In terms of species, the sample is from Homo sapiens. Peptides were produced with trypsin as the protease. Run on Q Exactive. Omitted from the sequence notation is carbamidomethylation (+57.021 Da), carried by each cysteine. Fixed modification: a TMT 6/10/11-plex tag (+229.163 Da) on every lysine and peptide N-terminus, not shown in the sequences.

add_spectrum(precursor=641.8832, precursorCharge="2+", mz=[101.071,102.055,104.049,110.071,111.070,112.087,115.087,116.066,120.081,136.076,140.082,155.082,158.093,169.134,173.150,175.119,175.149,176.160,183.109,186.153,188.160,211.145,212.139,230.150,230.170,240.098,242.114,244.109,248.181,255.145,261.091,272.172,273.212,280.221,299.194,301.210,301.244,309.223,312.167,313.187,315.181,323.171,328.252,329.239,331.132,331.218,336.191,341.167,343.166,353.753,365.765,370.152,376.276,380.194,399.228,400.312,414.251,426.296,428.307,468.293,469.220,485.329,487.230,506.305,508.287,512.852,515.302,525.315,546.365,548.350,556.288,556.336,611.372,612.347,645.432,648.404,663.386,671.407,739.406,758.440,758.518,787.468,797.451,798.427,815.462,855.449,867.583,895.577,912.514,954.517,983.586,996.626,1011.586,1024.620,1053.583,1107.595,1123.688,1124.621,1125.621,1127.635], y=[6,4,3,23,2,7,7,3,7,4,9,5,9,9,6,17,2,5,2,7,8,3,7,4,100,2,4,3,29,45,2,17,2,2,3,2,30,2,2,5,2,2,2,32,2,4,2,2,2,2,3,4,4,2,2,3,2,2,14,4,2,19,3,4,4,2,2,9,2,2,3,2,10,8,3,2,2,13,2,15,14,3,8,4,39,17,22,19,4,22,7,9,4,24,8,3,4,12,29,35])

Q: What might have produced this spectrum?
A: VVGWSGPVPR
Estimated probability: 0.90

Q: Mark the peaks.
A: Imm-R-NH3 = 112.09 | y1-NH3 = 158.09 | y1 = 175.12 | intact tag = 230.17 | internal-SGP = 242.11 | y2-NH3 = 255.15 | y2 = 272.17 | a1 = 301.24 | b1 = 329.24 | a2 = 400.31 | b2 = 428.31 | y4 = 468.29 | b3 = 485.33 | y5-NH3 = 508.29 | y5 = 525.32 | y6 = 612.35 | b4 = 671.41 | b5 = 758.44 | a6 = 787.47 | b6-H2O = 797.45 | y7 = 798.43 | b6 = 815.46 | y8 = 855.45 | b7 = 912.51 | y9 = 954.52 | a8 = 983.59 | b8 = 1011.59

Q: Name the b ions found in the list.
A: b1, b2, b3, b4, b5, b6, b7 and b8.